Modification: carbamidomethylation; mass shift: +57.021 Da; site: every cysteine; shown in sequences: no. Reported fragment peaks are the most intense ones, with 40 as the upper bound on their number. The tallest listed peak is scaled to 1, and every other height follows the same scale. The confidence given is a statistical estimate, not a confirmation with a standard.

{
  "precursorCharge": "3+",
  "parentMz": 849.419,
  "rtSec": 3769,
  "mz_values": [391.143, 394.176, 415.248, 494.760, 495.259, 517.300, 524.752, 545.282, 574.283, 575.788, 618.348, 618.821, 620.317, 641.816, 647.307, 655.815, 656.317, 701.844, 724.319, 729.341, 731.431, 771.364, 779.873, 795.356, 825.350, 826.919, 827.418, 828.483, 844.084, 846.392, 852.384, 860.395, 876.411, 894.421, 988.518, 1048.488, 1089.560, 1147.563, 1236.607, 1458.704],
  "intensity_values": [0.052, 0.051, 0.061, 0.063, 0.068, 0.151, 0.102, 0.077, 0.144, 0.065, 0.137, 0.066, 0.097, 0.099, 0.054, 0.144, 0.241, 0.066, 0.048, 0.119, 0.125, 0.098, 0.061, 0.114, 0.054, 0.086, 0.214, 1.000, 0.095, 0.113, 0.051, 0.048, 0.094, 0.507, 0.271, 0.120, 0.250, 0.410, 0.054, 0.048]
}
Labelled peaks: 494.760 y(9)^2+; 495.259 y(9)^2+ 13C; 517.300 y(5); 524.752 b(11)^2+; 545.282 y(10)^2+; 574.283 b(12)^2+; 618.348 y(6); 618.821 y(11)^2+; 655.815 b(13)^2+; 724.319 b(7); 729.341 b(14)^2+; 731.431 y(7); 779.873 b(15)^2+; 795.356 b(8); 826.919 y(15)^2+; 828.483 y(8); 876.411 b(9)-H2O; 894.421 b(9); 988.518 y(9); 1048.488 b(11); 1089.560 y(10); 1147.563 b(12)
Peptide: EEGSAHLAVPGVYFTCPLTGATLR
Confidence: secure
Alternatives: none in contention
Modified residues: only the fixed ones | Chemical formula: C113H176N30O35S | Monoisotopic mass: 2545.2635 Da | Matched intensity: 73% | Backbone bonds with an ion: 12 of 23 | Measured neutral mass: 2545.235 Da

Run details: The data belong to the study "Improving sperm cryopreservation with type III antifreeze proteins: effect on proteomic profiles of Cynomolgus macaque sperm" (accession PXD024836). Digested with trypsin. Recorded on timsTOF Pro.